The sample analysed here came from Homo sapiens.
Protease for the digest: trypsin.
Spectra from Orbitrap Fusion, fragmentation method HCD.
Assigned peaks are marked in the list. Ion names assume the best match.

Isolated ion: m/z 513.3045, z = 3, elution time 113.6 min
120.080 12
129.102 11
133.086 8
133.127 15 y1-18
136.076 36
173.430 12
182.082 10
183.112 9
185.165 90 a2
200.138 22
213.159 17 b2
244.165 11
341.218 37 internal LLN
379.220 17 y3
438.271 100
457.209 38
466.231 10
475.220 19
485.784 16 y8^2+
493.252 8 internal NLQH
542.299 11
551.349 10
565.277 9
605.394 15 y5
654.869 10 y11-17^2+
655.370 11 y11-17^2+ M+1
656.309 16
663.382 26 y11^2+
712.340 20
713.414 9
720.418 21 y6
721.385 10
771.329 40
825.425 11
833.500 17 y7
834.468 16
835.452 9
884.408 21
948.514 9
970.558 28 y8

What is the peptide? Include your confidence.
1. LVNLQHLDLLNNK[+4.0251] [almost certain]